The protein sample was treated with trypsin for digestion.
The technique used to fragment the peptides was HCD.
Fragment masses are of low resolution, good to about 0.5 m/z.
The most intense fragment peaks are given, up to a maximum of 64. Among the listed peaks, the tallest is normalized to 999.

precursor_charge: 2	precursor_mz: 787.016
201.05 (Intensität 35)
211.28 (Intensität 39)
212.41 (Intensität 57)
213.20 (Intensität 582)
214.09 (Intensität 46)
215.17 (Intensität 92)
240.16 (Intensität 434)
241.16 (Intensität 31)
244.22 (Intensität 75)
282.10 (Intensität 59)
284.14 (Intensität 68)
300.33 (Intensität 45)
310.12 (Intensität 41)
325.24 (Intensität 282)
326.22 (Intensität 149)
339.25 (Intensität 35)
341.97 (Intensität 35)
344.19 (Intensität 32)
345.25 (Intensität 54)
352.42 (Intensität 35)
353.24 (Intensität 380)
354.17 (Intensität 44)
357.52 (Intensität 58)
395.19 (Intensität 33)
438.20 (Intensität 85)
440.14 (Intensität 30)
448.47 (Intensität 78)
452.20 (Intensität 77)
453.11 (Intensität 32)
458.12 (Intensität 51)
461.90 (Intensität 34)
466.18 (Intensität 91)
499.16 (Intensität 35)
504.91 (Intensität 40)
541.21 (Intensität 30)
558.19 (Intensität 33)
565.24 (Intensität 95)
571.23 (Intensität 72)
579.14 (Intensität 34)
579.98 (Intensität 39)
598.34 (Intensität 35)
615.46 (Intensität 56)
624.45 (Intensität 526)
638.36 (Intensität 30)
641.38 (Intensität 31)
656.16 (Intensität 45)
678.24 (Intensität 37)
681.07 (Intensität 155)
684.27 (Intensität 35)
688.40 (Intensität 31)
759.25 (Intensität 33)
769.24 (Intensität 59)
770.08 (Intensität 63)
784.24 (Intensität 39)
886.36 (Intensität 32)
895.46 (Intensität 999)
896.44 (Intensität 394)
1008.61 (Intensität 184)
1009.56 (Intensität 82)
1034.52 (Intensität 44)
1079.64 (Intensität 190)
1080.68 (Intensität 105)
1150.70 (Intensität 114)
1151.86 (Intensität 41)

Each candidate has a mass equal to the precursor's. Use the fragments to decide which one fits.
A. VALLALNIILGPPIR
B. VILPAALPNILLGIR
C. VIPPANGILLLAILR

Candidate B. Matches among the b and y ions: 3 for A, 16 for B and 3 for C.

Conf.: 0.99
Identified fragments:
- b2, 213.20
- b3, 326.22
- y3, 345.25
- a4, 395.19
- y4, 458.12
- a5, 466.18
- y9 2+, 504.91
- b6, 565.24
- y5, 571.23
- y12 2+, 624.45
- y13 2+, 681.07
- y8, 895.46
- y8 isotope, 896.44
- y9, 1008.61
- y9 isotope, 1009.56
- y10, 1079.64
- y10 isotope, 1080.68
- y11, 1150.70
- y11 isotope, 1151.86